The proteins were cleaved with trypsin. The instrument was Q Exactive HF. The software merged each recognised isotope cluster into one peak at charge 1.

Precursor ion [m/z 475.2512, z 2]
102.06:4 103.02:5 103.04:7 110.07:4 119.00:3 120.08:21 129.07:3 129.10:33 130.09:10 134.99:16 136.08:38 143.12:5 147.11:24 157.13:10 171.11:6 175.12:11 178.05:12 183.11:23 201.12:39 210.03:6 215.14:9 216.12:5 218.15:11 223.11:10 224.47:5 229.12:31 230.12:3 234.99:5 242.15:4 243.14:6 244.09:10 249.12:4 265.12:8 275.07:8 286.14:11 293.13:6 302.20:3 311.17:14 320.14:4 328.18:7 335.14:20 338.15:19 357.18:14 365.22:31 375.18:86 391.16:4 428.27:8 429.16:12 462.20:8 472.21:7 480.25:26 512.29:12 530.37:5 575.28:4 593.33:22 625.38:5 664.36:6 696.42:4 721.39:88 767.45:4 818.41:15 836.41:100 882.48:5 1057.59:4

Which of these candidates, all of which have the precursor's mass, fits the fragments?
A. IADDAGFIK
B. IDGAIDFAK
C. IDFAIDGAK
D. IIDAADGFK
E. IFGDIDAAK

B fits best. Matched b and y ions stand at 2 for A, 11 for B, 5 for C, 2 for D and 3 for E.

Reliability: firm, 99%
Assignments: {"836.41": "y8", "721.39": "y7", "201.12": "a2", "129.10": "y1-18", "365.22": "y3", "229.12": "b2", "480.25": "y4", "147.11": "y1", "593.33": "y5", "120.08": "imm. F", "818.41": "y8-18", "357.18": "b4", "286.14": "b3", "218.15": "y2", "244.09": "DGA internal", "130.09": "y1-17", "664.36": "y6", "242.15": "GAI internal", "129.07": "GA internal", "230.12": "b2 iso1"}